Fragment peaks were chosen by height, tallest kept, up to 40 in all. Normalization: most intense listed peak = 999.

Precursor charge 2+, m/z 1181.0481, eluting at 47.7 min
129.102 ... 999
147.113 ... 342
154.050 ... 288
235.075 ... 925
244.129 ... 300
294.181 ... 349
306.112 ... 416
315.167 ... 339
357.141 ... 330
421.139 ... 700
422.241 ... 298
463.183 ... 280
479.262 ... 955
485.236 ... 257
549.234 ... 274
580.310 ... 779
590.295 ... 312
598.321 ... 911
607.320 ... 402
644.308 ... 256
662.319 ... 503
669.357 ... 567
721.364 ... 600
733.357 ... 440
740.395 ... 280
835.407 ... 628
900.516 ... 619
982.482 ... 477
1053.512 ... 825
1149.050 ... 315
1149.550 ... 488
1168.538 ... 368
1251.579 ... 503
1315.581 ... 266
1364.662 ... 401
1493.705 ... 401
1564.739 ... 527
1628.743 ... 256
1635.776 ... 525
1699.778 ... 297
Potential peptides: {"SM(+15.99)ADKLAAEIM(+15.99)DAFNNQGGAFK": "confident, 99%"}
Modified residues: oxidation on M2 and oxidation on M11; Formula: C100H157N27O35S2; Monoisotopic mass: 2360.0777 Da; Precursor mass error: +1.7 ppm; Matched intensity: 90%; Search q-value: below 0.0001
Fragment assignments: y1-H2O = 129.102 | y1 = 147.113 | b2 = 235.075 | int DK = 244.129 | y2 = 294.181 | b3 = 306.112 | int ADK = 315.167 | b4-CH4SO = 357.141 | b4 = 421.139 | y4 = 422.241 | y5 = 479.262 | b5-CH4SO = 485.236 | b5 = 549.234 | y6-NH3 = 590.295 | b6-CH4SO = 598.321 | y6 = 607.320 | b6-H2O = 644.308 | b6 = 662.319 | b7-CH4SO = 669.357 | y7 = 721.364 | b7 = 733.357 | b8-CH4SO = 740.395 | y8 = 835.407 | y9 = 982.482 | y10 = 1053.512 | precursor-CH4SO++ = 1149.050 | precursor-CH4SO++ iso1 = 1149.550 | y11 = 1168.538 | y12-CH4SO = 1251.579 | y12 = 1315.581 | y13-CH4SO = 1364.662 | y14-CH4SO = 1493.705 | y15-CH4SO = 1564.739 | y15 = 1628.743 | y16-CH4SO = 1635.776 | y16 = 1699.778

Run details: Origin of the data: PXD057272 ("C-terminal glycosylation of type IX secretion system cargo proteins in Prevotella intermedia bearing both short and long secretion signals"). This sample is of Prevotella intermedia ATCC 25611 = DSM 20706 origin. The sample: strain: ATCC 25611; medium: brain-heart infusion and tryptic soy broth with hemin, vitamin K and cysteine; time: 24 h growth. Enzymatic digestion was performed using trypsin. Mass spectrometer used: Orbitrap Fusion Lumos.